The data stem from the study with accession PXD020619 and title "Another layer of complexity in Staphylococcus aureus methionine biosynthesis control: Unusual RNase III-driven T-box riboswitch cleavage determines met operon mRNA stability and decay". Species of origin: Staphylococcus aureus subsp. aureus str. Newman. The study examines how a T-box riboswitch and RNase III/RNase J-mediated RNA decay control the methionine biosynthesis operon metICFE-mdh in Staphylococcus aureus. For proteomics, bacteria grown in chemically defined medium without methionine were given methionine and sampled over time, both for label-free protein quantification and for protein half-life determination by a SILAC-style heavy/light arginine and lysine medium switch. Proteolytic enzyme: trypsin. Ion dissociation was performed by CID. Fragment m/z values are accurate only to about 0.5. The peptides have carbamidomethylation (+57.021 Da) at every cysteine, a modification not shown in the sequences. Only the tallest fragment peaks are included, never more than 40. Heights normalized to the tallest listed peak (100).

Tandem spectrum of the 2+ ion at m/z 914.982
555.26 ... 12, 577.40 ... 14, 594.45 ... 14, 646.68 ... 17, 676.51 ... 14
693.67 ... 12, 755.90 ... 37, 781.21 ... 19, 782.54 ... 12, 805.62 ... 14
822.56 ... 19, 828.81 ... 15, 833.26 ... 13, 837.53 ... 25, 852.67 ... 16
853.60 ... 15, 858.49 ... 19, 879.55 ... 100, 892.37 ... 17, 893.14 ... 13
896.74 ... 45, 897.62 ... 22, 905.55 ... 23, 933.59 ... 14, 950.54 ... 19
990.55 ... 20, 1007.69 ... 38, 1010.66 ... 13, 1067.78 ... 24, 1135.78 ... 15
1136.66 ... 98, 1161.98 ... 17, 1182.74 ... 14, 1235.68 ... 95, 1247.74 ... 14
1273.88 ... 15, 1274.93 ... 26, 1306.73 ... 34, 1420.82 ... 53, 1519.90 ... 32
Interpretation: LPVVNAVEQPEAYYTK(+8.01) 0.99
PTMs: a heavy SILAC label on K16
Chemical formula: C78[13C]6H129N17[15N]2O26
Calculated monoisotopic mass: 1827.9498 Da
Bond coverage: 10 of 15
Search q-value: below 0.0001
Measured neutral mass: 1827.949 Da
Order not shown by the fragments: P2-V3, E11-A12, Y13-K16
Peak assignments: {"577.40": "b6-NH3", "594.45": "b6", "676.51": "b7-NH3", "693.67": "b7", "782.54": "y6", "805.62": "b8-NH3", "822.56": "b8", "858.49": "y15²⁺", "879.55": "y7", "933.59": "b9-NH3", "950.54": "b9", "990.55": "y8-NH3", "1007.69": "y8", "1136.66": "y9", "1235.68": "y10", "1247.74": "b12", "1306.73": "y11", "1420.82": "y12", "1519.90": "y13"}